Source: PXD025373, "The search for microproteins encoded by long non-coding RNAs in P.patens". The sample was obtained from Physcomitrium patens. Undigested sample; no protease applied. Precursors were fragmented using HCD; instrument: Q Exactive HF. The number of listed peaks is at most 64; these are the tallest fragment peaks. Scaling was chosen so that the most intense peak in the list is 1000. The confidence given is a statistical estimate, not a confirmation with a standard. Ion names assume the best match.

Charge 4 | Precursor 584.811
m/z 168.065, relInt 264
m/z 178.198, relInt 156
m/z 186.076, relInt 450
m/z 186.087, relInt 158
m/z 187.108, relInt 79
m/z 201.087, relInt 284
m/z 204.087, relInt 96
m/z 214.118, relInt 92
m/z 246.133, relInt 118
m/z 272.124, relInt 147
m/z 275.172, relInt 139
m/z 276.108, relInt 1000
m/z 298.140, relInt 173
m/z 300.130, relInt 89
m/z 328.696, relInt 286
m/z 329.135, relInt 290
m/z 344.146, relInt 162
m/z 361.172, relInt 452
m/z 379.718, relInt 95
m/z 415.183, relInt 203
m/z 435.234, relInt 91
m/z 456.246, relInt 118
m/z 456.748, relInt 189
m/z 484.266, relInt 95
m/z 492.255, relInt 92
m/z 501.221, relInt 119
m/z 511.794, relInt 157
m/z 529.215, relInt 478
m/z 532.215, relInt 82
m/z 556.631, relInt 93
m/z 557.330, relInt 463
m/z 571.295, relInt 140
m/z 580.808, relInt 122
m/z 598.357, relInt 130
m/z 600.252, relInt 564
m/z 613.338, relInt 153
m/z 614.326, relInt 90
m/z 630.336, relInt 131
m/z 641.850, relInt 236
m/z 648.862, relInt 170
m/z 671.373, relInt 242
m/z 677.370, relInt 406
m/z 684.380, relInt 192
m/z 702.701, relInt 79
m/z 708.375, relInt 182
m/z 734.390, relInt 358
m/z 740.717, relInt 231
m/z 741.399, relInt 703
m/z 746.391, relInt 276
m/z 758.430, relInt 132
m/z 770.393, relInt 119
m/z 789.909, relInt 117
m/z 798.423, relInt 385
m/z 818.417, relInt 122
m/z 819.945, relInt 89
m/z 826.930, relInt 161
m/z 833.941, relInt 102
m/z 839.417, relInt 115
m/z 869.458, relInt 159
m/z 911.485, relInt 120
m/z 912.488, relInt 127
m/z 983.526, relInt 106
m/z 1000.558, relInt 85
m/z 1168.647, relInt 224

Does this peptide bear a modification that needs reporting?
Modifications to report: none.

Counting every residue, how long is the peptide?
21 residues in total.

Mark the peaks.
  214.118 b2
  275.172 y2
  298.140 internal PAE
  300.130 internal GQN
  379.718 y6²⁺
  435.234 b8²⁺
  484.266 b4
  492.255 b9²⁺
  571.295 b5
  630.336 y5
  641.850 y11²⁺
  677.370 y12²⁺
  684.380 b6
  708.375 y19³⁺
  734.390 y13²⁺
  741.399 b7
  746.391 y20³⁺
  758.430 y6
  789.909 b15²⁺
  798.423 y14²⁺
  818.417 y15-NH3²⁺
  826.930 y15²⁺
  869.458 b8
  983.526 y8-NH3
  1000.558 y8
  1168.647 y10

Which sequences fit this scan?
  VNNRSIGQNANPAELKFAHKQ (confident)

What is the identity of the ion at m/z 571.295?
m/z 571.295 is due to b5, that is, the first 5 residues (VNNRS), charge 1+.

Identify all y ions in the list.
y2, y5, y6, y8, y10, y11, y12, y13, y14, y15, y19 and y20.

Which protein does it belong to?
Photosystem I reaction center subunit II, chloroplastic (LOC112293225, A9REG3), residues 186 to 206.

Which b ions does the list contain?
b2, b4, b5, b6, b7, b8, b9 and b15.